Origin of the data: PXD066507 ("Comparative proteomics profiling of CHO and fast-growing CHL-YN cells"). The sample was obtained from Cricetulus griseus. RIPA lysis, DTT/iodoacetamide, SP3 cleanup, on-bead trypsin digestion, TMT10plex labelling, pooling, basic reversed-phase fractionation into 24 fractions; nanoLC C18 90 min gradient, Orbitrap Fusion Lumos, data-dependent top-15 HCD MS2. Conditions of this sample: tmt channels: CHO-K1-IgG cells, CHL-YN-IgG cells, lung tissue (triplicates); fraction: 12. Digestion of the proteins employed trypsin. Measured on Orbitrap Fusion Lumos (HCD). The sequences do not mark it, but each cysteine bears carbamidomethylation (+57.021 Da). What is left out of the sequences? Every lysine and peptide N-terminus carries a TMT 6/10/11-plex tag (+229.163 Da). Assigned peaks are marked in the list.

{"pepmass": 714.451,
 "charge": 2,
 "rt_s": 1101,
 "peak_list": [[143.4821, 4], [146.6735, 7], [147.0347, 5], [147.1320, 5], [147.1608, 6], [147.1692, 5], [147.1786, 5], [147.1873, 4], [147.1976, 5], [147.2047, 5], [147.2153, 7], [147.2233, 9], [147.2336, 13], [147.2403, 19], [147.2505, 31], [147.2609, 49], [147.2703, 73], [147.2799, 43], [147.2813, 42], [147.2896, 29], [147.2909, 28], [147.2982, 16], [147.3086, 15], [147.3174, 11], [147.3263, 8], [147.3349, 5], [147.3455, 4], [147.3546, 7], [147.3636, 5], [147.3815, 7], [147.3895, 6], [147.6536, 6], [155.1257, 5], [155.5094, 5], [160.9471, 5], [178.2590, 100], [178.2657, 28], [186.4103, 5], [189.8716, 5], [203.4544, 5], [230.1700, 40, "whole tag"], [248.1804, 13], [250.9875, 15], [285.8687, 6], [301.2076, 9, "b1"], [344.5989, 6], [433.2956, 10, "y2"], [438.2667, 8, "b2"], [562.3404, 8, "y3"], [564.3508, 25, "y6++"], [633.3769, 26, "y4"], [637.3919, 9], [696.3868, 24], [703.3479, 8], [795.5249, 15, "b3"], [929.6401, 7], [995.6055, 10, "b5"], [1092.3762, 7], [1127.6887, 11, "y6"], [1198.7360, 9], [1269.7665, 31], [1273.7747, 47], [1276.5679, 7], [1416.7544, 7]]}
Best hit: AHKAEGK
Estimated confidence: 90%
Formula: C55[13C]12H113N14[15N]3O16 | Theoretical neutral mass: 1426.8865 Da | Explained intensity: 16% | Backbone bonds with an ion: 5 of 6 | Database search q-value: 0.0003 | Protein: Peroxiredoxin-5 (Prdx5, G3I887) | Organism: Cricetulus griseus